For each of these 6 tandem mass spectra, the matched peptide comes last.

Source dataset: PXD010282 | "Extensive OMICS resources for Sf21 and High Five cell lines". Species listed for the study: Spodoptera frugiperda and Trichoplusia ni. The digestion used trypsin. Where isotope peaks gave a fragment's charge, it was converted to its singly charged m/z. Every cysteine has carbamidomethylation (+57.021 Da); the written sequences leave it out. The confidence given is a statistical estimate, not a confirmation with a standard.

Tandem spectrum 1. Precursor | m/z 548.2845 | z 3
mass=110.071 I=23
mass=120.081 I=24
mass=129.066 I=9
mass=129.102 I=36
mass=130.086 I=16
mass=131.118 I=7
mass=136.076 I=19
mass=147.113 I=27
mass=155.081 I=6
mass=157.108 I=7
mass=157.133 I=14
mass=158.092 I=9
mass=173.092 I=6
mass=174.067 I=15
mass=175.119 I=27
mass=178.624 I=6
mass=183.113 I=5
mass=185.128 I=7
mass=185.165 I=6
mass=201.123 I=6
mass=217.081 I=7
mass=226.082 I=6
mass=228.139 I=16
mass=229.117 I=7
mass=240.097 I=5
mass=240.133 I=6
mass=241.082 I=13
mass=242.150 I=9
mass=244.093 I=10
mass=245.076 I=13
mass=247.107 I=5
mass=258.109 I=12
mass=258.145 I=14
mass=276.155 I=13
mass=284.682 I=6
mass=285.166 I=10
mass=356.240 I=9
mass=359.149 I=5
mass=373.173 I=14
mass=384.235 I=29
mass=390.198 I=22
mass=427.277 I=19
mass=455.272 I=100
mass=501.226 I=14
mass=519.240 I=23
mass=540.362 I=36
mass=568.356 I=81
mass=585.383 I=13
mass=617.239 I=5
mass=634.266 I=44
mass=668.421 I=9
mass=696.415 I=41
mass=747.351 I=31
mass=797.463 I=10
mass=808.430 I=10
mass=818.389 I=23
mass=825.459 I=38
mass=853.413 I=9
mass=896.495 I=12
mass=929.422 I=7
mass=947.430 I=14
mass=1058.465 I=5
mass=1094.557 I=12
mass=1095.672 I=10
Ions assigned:
147.113 y1 +K
276.155 y2 +E
390.198 y3 +N
519.240 y4 +E
634.266 y5 +D
747.351 y6 +L
818.389 y7 +A
947.430 y8 +E
285.166 b2 +RQ
384.235 b3 +V
455.272 b4 +A
228.139 b4^2
568.356 b5 +L
284.682 b5^2
696.415 b6 +Q
825.459 b7 +E
896.495 b8 +A
129.102 y1-18
130.086 y1-17
258.145 y2-18
373.173 y3-17
501.226 y4-18
617.239 y5-17
929.422 y8-18
1058.465 y9-17
808.430 b7-17
356.240 a3
427.277 a4
540.362 a5
668.421 a6
797.463 a7
157.133 int(AL-28)
185.128 int(AL)
201.123 int(LD-28)
217.081 int(DE-28)
226.082 int(EN-18)
229.117 int(LD)
240.097 int(QE-18)
242.150 int(LQ)
244.093 int(EN)
245.076 int(DE)
258.109 int(QE)
Possible identities:
- RQVALQEALDENEK - near certain, 99%

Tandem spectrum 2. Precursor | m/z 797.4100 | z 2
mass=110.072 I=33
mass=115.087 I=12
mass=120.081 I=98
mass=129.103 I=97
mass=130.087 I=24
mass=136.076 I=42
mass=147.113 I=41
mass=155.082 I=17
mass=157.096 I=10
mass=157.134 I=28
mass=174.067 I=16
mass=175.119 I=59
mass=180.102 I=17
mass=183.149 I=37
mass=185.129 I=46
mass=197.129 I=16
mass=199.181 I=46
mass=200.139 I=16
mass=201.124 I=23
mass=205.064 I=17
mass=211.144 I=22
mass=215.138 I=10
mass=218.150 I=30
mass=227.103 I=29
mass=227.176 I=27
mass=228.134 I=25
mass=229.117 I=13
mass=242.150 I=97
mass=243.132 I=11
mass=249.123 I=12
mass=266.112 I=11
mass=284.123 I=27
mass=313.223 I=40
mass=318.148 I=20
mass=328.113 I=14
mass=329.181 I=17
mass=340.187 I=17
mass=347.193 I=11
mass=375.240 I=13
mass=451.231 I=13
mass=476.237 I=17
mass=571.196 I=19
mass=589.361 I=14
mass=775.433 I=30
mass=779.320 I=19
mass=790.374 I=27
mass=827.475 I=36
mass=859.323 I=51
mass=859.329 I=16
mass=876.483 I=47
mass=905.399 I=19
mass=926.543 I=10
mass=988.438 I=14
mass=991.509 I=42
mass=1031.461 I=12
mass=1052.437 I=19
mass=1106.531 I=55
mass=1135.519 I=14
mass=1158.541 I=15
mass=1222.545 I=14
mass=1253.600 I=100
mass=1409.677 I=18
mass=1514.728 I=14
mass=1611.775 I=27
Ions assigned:
175.119 y1 +R
375.240 y3 +TV
589.361 y5 +TI
775.433 y7 +GE
876.483 y8 +T
991.509 y9 +D
1106.531 y10 +D
1253.600 y11 +F
1409.677 y13 +GV
185.129 b2 +IA
242.150 b3 +G
157.134 a2
228.134 int(AGV)
120.081 immonium F
Possible identities:
- IAGVFDDTGETITVR - near certain, 99%

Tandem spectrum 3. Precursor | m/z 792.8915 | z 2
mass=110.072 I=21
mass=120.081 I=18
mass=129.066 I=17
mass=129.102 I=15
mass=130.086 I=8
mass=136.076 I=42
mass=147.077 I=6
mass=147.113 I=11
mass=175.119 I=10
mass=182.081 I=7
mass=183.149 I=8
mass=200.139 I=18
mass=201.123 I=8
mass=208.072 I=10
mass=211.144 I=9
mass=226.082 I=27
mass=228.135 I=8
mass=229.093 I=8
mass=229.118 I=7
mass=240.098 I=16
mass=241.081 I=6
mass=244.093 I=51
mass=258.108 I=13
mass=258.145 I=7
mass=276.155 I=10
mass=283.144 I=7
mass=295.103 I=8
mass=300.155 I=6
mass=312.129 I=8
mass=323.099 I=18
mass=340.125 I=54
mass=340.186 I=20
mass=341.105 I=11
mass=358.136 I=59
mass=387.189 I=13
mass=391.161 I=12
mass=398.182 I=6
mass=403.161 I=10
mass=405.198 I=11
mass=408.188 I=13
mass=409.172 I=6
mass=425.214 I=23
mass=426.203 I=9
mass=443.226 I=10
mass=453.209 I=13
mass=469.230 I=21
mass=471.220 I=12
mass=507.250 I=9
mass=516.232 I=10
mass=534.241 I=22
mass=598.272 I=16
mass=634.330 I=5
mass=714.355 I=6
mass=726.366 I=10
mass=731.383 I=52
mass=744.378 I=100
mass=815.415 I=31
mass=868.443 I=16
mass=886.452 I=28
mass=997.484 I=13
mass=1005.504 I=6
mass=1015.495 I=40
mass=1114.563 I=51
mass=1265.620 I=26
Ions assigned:
147.113 y1 +K
276.155 y2 +E
405.198 y3 +E
534.241 y4 +E
744.378 y6 +PL
815.415 y7 +A
886.452 y8 +A
1015.495 y9 +E
1114.563 y10 +V
244.093 b2 +EN
358.136 b3 +N
471.220 b4 +I
129.102 y1-18
130.086 y1-17
258.145 y2-18
387.189 y3-18
516.232 y4-18
726.366 y6-18
868.443 y8-18
997.484 y9-18
226.082 b2-18
340.125 b3-18
453.209 b4-18
443.226 a4
183.149 int(PL-28)
200.139 int(NI-28)
201.123 int(VE-28)
211.144 int(PL)
228.135 int(NI)
229.093 int(NN)
229.118 int(VE)
300.155 int(VEA)
340.186 int(PLE)
469.230 int(PLEE)
598.272 int(PLEEE)
Possible identities:
- ENNIVEAAPLEEEK - near certain, 99%

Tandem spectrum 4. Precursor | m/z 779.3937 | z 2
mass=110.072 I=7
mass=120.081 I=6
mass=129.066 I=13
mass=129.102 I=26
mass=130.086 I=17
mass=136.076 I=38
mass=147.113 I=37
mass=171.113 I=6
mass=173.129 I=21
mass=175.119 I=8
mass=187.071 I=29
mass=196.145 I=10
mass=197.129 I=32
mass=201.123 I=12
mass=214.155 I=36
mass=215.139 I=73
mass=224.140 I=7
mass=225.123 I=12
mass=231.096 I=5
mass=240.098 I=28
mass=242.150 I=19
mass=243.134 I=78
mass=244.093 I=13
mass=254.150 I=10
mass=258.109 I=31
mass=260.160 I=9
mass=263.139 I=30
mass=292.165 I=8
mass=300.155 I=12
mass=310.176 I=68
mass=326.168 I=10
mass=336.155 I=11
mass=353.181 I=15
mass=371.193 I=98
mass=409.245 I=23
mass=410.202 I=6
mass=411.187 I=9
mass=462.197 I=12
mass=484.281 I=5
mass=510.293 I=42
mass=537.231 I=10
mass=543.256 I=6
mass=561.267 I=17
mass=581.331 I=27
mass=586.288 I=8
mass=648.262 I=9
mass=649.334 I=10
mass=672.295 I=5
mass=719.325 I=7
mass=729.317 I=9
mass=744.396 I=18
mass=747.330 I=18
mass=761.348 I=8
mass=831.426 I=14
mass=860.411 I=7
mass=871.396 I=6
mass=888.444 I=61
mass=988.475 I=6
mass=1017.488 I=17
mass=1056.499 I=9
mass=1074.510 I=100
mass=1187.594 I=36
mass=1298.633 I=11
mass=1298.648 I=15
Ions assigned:
147.113 y1 +K
310.176 y2 +Y
409.245 y3 +V
510.293 y4 +T
581.331 y5 +A
744.396 y6 +Y
831.426 y7 +S
888.444 y8 +G
1017.488 y9 +E
1074.510 y10 +G
1187.594 y11 +L
243.134 b2 +LE
371.193 b3 +Q
484.281 b4 +L
129.102 y1-18
130.086 y1-17
292.165 y2-18
1056.499 y10-18
1298.633 y12-17
225.123 b2-18
353.181 b3-18
215.139 a2
171.113 int(LG)
173.129 int(TV-28)
187.071 int(GE)
201.123 int(TV)
214.155 int(QL-28)
240.098 int(EQ-18)
242.150 int(QL)
244.093 int(GEG)
258.109 int(EQ)
263.139 int(VY)
300.155 int(LGE)
336.155 int(YAT)
136.076 immonium Y
Possible identities:
- LEQLGEGSYATVYK - near certain, 99%

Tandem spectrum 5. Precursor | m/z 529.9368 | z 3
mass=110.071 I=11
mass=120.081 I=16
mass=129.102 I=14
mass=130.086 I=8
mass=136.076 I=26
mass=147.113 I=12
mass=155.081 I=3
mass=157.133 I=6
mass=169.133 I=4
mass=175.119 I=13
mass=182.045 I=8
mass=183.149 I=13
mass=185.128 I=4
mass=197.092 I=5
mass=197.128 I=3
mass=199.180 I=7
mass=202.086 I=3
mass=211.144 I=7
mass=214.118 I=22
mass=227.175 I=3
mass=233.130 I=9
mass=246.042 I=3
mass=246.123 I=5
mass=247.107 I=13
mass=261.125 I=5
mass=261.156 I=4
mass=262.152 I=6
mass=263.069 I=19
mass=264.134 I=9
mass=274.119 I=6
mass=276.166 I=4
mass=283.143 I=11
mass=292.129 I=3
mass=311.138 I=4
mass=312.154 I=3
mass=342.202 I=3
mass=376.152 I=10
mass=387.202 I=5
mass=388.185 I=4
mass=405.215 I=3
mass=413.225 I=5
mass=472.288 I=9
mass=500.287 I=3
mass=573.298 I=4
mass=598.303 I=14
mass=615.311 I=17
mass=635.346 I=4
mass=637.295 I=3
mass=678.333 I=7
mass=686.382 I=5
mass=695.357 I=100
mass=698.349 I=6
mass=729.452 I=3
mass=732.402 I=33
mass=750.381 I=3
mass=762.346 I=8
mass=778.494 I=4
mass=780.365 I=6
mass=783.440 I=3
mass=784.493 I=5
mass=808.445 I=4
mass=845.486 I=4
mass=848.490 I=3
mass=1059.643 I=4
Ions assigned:
175.119 y1 +R
276.166 y2 +T
413.225 y3 +H
598.303 y5 +GQ
695.357 y6 +P
808.445 y7 +I
292.129 b2 +QY
405.215 b3 +L
780.365 b6 +LDM(ox)
678.333 y6-17
274.119 b2-18
387.202 b3-18
388.185 b3-17
500.287 b4-18
615.311 b5-18
762.346 b6-18
264.134 a2
155.081 int(PG)
183.149 int(IP-28)
199.180 int(LL-28)
211.144 int(IP)
227.175 int(LL)
233.130 int(M(ox)I-28)
261.125 int(M(ox)I)
263.069 int(DM(ox))
342.202 int(LLD)
376.152 int(LDM(ox))
110.071 immonium H
136.076 immonium Y
Possible identities:
- QYLLDM(ox)IPGQHTR - near certain, 99%

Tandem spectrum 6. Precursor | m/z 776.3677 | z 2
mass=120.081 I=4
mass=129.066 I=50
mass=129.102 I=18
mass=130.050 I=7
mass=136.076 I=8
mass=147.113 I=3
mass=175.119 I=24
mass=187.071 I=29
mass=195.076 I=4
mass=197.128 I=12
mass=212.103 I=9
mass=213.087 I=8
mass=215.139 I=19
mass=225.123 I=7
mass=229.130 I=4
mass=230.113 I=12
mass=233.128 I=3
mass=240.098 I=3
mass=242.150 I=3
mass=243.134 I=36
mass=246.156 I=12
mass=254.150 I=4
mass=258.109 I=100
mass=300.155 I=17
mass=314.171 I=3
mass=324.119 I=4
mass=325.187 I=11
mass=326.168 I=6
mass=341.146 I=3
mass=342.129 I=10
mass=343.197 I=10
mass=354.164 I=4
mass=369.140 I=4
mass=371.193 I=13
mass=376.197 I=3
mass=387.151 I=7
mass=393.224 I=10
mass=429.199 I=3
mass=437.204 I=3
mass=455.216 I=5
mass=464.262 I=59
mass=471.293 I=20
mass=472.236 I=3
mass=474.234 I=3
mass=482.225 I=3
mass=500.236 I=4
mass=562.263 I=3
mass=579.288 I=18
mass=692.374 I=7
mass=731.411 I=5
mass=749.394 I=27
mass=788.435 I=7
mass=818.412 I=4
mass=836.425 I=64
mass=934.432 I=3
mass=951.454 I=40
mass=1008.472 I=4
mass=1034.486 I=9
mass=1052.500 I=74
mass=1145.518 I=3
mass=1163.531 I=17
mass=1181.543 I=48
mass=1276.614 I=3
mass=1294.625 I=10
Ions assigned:
175.119 y1 +R
246.156 y2 +A
393.224 y3 +F
464.262 y4 +A
579.288 y5 +D
692.374 y6 +L
749.394 y7 +G
836.425 y8 +S
951.454 y9 +D
1052.500 y10 +T
1181.543 y11 +E
1294.625 y12 +L
129.066 b2 +AG
258.109 b3 +E
371.193 b4 +L
500.236 b5 +E
229.130 y2-17
376.197 y3-17
562.263 y5-17
818.412 y8-18
934.432 y9-17
1034.486 y10-18
1163.531 y11-18
1276.614 y12-18
240.098 b3-18
482.225 b5-18
230.113 a3
343.197 a4
472.236 a5
187.071 int(GE)
215.139 int(EL-28)
225.123 int(EL-18)
243.134 int(EL)
300.155 int(GEL)
429.199 int(GELE)
120.081 immonium F
Possible identities:
- AGELETDSGLDAFAR - near certain, 99%